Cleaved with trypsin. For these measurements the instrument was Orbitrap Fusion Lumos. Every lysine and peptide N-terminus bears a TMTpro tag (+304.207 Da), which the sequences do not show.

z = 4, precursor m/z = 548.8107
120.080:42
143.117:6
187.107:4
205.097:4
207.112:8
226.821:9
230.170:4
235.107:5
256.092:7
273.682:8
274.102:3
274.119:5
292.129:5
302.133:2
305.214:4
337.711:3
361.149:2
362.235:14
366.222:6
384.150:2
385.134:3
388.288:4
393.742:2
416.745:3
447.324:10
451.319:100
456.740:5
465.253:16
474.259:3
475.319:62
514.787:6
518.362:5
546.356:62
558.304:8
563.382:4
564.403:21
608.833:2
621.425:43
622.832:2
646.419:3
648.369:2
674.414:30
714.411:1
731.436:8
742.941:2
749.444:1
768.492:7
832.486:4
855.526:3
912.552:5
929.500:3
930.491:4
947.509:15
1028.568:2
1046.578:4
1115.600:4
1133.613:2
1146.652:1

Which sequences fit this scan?
GLAQGTDVSFGSFGLK
Conf.: 0.99

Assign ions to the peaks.
120.080 immonium F, 187.107 internal-VS, 205.097 internal-FG, 207.112 internal-SF-CO, 235.107 internal-SF, 256.092 internal-GTD-H2O, 274.102 internal-GTD, 274.119 internal-SFG-H2O, 292.129 internal-SFG, 302.133 internal-DVS, 305.214 tag ion, 362.235 b1, 447.324 a2, 451.319 y1, 475.319 b2, 518.362 a3, 546.356 b3, 564.403 y2, 621.425 y3, 646.419 a4, 674.414 b4, 714.411 b5-NH3, 731.436 b5, 768.492 y4, 832.486 b6, 855.526 y5, 912.552 y6, 929.500 b7-H2O, 930.491 b7-NH3, 947.509 b7, 1028.568 b8-H2O, 1046.578 b8, 1115.600 b9-H2O, 1133.613 b9, 1146.652 y8

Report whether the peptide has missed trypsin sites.
Missed cleavages: none.

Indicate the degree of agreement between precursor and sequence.
The calculated m/z is 548.8106, so the error is +0.1 ppm.

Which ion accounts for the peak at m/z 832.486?
The signal at m/z 832.486 corresponds to b6, namely the first 6 residues (GLAQGT), charge 1+.